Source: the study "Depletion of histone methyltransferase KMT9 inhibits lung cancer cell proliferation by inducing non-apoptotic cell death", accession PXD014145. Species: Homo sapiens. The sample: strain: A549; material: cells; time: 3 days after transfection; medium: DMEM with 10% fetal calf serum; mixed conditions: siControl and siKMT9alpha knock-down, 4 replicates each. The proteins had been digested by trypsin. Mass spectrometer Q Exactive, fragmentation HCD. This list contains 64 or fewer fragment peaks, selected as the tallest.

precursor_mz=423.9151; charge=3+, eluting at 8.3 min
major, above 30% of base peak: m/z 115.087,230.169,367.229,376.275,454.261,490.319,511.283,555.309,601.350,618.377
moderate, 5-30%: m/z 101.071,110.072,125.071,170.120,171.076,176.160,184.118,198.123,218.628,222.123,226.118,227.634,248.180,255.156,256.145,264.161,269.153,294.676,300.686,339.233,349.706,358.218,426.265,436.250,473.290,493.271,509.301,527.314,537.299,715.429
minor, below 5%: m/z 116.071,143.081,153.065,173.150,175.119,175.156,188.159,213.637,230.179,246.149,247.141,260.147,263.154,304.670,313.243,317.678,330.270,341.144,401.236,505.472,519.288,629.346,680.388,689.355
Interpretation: (+229.16)-HSTPQNK(+229.16) (99%)
Chemical formula: C49[13C]8H94N14[15N]2O16 | Protein's organism: Homo sapiens | Precursor neutral mass: 1268.723 Da | Order taken from the database: none
Annotated peaks: 101.071 -> imm(Q), 110.072 -> imm(H), 184.118 -> b1^2, 198.123 -> internal PQ-CO, 218.628 -> b2-H2O^2, 226.118 -> internal PQ, 227.634 -> b2^2, 230.169 -> whole tag, 269.153 -> b3-H2O^2, 317.678 -> b4-H2O^2, 339.233 -> a1, 349.706 -> y4-NH3^2, 358.218 -> y4^2, 367.229 -> b1, 376.275 -> y1, 426.265 -> a2, 436.250 -> b2-H2O, 454.261 -> b2, 473.290 -> y2-NH3, 490.319 -> y2, 527.314 -> a3, 537.299 -> b3-H2O, 555.309 -> b3, 601.350 -> y3-NH3, 618.377 -> y3, 715.429 -> y4